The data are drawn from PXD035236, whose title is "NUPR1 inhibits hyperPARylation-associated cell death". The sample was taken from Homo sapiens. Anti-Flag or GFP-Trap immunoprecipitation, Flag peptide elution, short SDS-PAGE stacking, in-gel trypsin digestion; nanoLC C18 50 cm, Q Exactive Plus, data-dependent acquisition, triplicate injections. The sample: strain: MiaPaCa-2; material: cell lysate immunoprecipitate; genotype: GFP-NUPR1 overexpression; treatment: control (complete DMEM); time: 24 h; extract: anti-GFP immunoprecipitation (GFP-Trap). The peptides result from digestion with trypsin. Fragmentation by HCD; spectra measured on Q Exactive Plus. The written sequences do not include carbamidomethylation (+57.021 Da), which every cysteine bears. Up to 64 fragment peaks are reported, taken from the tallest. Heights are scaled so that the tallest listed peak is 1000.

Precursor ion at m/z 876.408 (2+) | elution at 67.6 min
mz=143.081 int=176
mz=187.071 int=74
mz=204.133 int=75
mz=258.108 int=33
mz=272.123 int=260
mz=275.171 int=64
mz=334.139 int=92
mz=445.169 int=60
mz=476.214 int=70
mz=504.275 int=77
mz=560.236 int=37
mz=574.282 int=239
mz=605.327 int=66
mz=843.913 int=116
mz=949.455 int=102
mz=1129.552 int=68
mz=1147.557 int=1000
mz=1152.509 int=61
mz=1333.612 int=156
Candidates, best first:
* AAEFGEPTSEQTGTAAGK (confidence 0.99)
PTMs: none; Molecular formula: C73H114N20O30; Explained intensity: 90%; Bond coverage: 10 of 17; Protein's organism: Homo sapiens; Order taken from the database: P7-T8, S9-Q11, G13-A15, G17-K18
Peaks accounted for:
y2 204.133
y3 275.171
y6 504.275
y7 605.327
y10 949.455
y12 1147.557
y12 2+ 574.282
y14 1333.612
b2 143.081
b3 272.123
b5 476.214
y12-H2O 1129.552
int(GE) 187.071
int(EQ) 258.108
int(EFG) 334.139